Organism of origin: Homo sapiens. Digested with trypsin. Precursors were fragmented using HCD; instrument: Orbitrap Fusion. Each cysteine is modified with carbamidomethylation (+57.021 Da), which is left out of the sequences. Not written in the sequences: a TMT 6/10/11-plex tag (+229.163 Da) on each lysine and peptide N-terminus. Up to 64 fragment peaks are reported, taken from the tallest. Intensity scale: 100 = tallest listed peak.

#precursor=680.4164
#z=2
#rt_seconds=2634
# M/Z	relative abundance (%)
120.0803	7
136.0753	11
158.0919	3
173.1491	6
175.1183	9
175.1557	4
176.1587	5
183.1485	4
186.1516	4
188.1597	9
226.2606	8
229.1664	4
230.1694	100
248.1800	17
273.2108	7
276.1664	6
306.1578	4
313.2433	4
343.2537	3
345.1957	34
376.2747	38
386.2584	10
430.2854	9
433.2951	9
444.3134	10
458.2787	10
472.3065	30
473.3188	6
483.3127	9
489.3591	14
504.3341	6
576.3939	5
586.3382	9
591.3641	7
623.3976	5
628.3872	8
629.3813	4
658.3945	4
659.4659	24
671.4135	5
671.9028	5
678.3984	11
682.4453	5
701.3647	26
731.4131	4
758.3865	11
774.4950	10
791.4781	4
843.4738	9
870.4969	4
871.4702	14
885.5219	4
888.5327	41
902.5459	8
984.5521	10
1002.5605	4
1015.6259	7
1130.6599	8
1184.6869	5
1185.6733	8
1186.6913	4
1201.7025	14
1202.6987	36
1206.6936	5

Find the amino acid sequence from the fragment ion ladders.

Charge 2+ and m/z 680.4164 put the neutral mass of the precursor at 1358.818 Da.

With water plus a proton (19.018) as the starting point, the y ladder from the C-terminus reads:
y1 376.2747: +357.2569 = K(+229.16)
y2 489.3591: +113.0844 = L/I
y4 659.4659: +170.1068 = a gap that fits A + V, or G + L/I (order open)
y5 774.4950: +115.0291 = D
y6 902.5459: +128.0509 = Q
y7 1015.6259: +113.0800 = L/I
The gap from the last y ion to the whole peptide (MH+) is 344.20, which corresponds to D with the terminal +229.16

We read the b series from the N-terminus, starting from a proton (1.007):
b1 345.1957: +344.1884 = D with the terminal +229.16
b2 458.2787: +113.0830 = L/I
b3 586.3382: +128.0595 = Q
b4 701.3647: +115.0265 = D
b5 758.3865: +57.0218 = G
b6 871.4702: +113.0837 = L/I
b7 984.5521: +113.0819 = L/I
From the end of the b ladder to the whole peptide (MH+, less water): 357.26 = K(+229.16)

It matches DIQDGLLK, which is 1358.818 Da by calculation. The ladders do not distinguish L from I.

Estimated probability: 0.99
What each peak is: 230.1694 is intact tag; 376.2747 is y1; 345.1957 is b1; 701.3647 is b4; 659.4659 is y4; 489.3591 is y2; 871.4702 is b6; 758.3865 is b5; 984.5521 is b7; 774.4950 is y5; 458.2787 is b2; 430.2854 is a2; 843.4738 is a6; 586.3382 is b3; 902.5459 is y6; 1015.6259 is y7; 671.4135 is precursor-H2O^2; 671.9028 is precursor-NH3^2; 885.5219 is y6-NH3